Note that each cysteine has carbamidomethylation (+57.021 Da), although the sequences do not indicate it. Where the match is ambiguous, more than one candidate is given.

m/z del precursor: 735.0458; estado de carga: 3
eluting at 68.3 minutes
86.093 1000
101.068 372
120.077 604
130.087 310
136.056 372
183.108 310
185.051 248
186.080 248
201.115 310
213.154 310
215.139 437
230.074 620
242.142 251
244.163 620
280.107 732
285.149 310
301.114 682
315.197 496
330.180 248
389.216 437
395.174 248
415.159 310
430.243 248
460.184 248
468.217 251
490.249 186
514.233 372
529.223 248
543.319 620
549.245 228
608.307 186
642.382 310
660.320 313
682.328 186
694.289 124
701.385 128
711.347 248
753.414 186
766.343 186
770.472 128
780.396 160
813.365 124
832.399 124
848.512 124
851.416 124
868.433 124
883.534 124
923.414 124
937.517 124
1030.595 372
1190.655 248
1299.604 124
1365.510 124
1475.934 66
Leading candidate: DNANVTIDAVCFIQVIDAPK
Confidence: 0.99
Theoretical neutral mass: 2202.0991 Da
Mass error: +7.5 ppm
Share of listed intensity explained: 40%
Bond coverage: 12 of 19
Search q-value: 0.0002
Neutral mass: 2202.116 Da
Order not shown by the fragments: D1-N2, T6-V10, I13-Q14, P19-K20
Fragment ions:
y1-NH3+	130.087
b2+	230.074
y2+	244.163
b3+	301.114
y3+	315.197
int(FIQ)	389.216
b4+	415.159
y4+	430.243
b5+	514.233
y5+	543.319
int(CFIQ)	549.245
y6+	642.382
b7-NH3+	711.347
y7-NH3+	753.414
y8+	883.534
y9+	1030.595
y10+	1190.655

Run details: Phosphopeptide enrichment by HAMMOC (hydroxy acid-modified metal oxide chromatography) followed by LC-MS/MS; some runs analyse a precipitate fraction. The protein sample was treated with trypsin for digestion.